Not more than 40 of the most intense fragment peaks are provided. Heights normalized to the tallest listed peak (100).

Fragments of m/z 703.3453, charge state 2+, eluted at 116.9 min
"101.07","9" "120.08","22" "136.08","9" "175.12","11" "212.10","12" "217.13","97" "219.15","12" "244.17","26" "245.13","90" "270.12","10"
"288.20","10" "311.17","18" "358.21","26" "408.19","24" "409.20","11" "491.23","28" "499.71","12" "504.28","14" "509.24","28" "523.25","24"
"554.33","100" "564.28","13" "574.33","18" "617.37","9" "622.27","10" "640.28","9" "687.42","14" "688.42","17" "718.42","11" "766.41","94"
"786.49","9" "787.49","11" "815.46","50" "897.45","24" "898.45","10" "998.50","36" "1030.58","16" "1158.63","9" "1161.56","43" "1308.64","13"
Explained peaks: F immonium 120.08; Y immonium 136.08; int(NP) 212.10; a2 217.13; y2 244.17; b2 245.13; int(PVN) 311.17; y3 358.21; b4-H2O 491.23; b4 509.24; int(PDPVN) 523.25; y5 554.33; b5-H2O 622.27; b5 640.28; y7 766.41; y8 897.45; y9 998.50; y10 1161.56; y11 1308.64
Proposed peptide: PFYTMPDPVNPK [0.99]
Modifications: none; Formula: C66H96N14O18S; Share of listed intensity explained: 70%; Backbone bonds with an ion: 8 of 11; Stretches of unproven order: P6-D7, P8-V9, P11-K12

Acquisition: Sample details: organism: Gallus gallus; fraction: high-pH fraction 7. The proteins were cleaved with trypsin. Spectra were recorded on Q Exactive using HCD fragmentation.